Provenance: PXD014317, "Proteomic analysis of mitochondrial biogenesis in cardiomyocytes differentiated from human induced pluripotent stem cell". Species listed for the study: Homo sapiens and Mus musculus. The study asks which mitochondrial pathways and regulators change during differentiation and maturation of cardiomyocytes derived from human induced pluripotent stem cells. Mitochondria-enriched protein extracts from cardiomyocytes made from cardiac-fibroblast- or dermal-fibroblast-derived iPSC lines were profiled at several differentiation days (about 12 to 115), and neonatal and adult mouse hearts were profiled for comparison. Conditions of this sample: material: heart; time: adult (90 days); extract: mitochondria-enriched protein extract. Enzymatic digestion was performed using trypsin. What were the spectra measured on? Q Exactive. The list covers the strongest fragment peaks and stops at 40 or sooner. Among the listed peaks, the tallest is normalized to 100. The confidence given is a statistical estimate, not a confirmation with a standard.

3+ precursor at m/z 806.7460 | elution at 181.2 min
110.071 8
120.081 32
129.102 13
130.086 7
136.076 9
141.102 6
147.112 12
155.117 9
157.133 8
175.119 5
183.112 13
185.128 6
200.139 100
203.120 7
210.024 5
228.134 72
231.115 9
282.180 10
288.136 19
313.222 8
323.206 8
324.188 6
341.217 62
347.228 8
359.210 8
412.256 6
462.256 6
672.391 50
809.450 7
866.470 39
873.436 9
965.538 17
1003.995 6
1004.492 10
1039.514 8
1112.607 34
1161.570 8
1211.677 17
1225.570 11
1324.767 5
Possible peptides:
- NLLAGGFGGM(ox)C(cam)LVFVGHPLDTVK	very strong, 99%
Mods: oxidation on M10 and carbamidomethylation on C11; Chemical formula: C109H172N28O30S2; Mass error: -3.1 ppm; Share of listed intensity explained: 83%; Bonds covered: 14 of 22; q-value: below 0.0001; Species: Mus musculus
Explained peaks: y1+ (147.11); y3+ (347.23); y4+ (462.26); y6+ (672.39); y7+ (809.45); y8+ (866.47); y9+ (965.54); y10+ (1112.61); y11+ (1211.68); y12+ (1324.77); y16++ (873.44); y19++ (1004.00); y20++ (1039.51); b2+ (228.13); b3+ (341.22); b4+ (412.26); y1-H2O+ (129.10); y1-NH3+ (130.09); b3-H2O+ (323.21); b3-NH3+ (324.19); a2+ (200.14); a3+ (313.22); int. LA-CO (157.13); int. LA (185.13); immonium H (110.07); immonium F (120.08); y19++ isotope (1004.49)